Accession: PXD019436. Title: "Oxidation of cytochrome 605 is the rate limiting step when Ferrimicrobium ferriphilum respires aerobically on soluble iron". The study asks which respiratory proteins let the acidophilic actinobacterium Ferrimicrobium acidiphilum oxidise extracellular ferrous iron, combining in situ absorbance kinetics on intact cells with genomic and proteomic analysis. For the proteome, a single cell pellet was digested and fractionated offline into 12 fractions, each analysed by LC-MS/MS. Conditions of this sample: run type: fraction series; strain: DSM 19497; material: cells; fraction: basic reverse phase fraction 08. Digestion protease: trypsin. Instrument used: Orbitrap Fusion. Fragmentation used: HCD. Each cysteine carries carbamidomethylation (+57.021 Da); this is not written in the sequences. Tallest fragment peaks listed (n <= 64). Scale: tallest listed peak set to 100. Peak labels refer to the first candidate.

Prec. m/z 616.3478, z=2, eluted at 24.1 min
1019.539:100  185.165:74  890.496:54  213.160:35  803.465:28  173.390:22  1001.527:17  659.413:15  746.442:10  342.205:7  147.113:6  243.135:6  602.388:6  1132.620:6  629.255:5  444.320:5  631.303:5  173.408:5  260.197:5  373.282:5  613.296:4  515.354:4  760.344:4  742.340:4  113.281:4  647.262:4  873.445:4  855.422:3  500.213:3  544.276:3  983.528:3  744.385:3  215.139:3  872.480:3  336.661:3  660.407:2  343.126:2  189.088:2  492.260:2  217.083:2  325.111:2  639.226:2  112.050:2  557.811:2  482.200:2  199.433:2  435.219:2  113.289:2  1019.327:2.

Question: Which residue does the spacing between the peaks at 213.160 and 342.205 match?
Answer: Delta = 129.045; match: glutamate (E) (residue mass 129.043).

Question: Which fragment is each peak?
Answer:
- y1, 147.113
- y2, 260.197
- y3, 373.282
- y4, 444.320
- y5, 515.354
- y6, 602.388
- y7, 659.413
- y8, 746.442
- y9, 803.465
- y10, 890.496
- y11, 1019.539
- y12, 1132.620
- b2, 213.160
- b3, 342.205
- y10-H2O, 872.480
- y11-H2O, 1001.527
- y12-H2O++, 557.811
- a2, 185.165
- int(ES-CO), 189.088
- int(IE-CO), 215.139
- int(ES), 217.083
- int(IE), 243.135

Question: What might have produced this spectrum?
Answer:
* VIESGSGSAALIK | 0.99

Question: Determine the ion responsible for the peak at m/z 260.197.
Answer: The ion at m/z 260.197 is y2, corresponding to the last 2 residues (IK), charge 1+.